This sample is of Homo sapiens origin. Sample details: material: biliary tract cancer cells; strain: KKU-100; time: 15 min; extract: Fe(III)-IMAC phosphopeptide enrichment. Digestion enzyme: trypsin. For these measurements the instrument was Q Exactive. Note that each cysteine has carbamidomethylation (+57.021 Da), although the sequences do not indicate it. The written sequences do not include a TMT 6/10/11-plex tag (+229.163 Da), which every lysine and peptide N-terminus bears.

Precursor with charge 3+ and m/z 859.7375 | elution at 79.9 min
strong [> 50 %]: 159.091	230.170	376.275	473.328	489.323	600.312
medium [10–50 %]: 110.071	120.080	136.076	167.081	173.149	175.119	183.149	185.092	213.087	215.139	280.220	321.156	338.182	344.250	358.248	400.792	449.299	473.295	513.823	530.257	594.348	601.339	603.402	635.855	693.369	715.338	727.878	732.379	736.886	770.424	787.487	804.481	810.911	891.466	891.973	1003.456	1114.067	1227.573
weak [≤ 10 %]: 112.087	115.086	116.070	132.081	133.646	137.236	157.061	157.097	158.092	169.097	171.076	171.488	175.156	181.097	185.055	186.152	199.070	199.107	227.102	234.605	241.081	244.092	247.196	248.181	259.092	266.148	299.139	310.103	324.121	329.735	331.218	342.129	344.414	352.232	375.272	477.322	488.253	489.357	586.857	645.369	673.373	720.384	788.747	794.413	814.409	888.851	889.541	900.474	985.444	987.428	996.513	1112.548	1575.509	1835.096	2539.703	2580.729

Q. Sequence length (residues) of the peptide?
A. 17 residues.

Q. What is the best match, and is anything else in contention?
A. KAGLS(ph)EEDDS(ph)LVDVYYR
How sure: 99%

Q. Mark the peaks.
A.
230.170,cleaved tag
600.312,y4
136.076,imm. Y
175.119,y1
693.369,b9-H3PO4(2+)
635.855,b8-H3PO4(2+)
321.156,y2-NH3
715.338,y5
358.248,b3(2+)
338.182,y2
513.823,b6-H3PO4(2+)
449.299,b5-H3PO4(2+)
814.409,y6
996.513,y8-H3PO4
158.092,y1-NH3
112.087,imm. R-NH3
329.735,b2(2+)

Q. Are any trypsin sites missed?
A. 1 altogether: after K1.

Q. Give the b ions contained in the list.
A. b2 and b3.